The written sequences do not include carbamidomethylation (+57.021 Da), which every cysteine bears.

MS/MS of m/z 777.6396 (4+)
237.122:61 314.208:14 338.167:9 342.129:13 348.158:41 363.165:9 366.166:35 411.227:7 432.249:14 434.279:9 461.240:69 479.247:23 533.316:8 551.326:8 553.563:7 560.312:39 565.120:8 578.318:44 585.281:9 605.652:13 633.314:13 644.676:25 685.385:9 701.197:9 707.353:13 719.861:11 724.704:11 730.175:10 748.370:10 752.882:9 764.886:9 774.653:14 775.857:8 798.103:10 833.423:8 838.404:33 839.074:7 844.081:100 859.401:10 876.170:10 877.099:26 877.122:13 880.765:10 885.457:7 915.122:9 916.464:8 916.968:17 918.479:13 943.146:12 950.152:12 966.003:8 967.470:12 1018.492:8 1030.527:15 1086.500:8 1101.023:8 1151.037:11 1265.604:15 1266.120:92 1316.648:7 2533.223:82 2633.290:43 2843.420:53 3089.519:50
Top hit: TYTIVPEDEEVTVSKVNEKDDNAVTPSK
Match probability: 0.90
Calculated monoisotopic mass: 3106.5194 Da; Mass error: +3.2 ppm; Explained intensity: 46%; Bond coverage: 8 of 27; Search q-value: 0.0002; Protein match: Outer membrane lipoprotein-sorting protein (SAMN05444388_106153, A0A1M5Q2X5); Protein positions: 104-131; Measured neutral mass: 3106.529 Da
Peak identities:
237.122 61 a2+
314.208 14 int. TIV
338.167 9 a3+
342.129 13 int. PED
348.158 41 b3-H2O+
363.165 9 none
366.166 35 b3+
411.227 7 none
432.249 14 y4+
434.279 9 none
461.240 69 b4-H2O+
479.247 23 b4+
533.316 8 none
551.326 8 none
553.563 7 none
560.312 39 b5-H2O+
565.120 8 none
578.318 44 b5+
585.281 9 none
605.652 13 none
633.314 13 none
644.676 25 none
685.385 9 none
701.197 9 none
707.353 13 none
719.861 11 none
724.704 11 none
730.175 10 none
748.370 10 none
752.882 9 none
764.886 9 none
774.653 14 none
775.857 8 none
798.103 10 none
833.423 8 none
838.404 33 none
839.074 7 none
844.081 100 y23+++
859.401 10 none
876.170 10 none
877.099 26 y24+++
877.122 13 none
880.765 10 none
885.457 7 none
915.122 9 none
916.464 8 y17++
916.968 17 y17++ 13C
918.479 13 none
943.146 12 none
950.152 12 none
966.003 8 y18++
967.470 12 none
1018.492 8 none
1030.527 15 y19++
1086.500 8 none
1101.023 8 none
1151.037 11 none
1265.604 15 y23++
1266.120 92 none
1316.648 7 none
2533.223 82 none
2633.290 43 none
2843.420 53 y26+
3089.519 50 none

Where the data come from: Sampled organism(s): Flavobacterium johnsoniae. Proteins were cut into peptides with trypsin. Recorded on timsTOF Pro.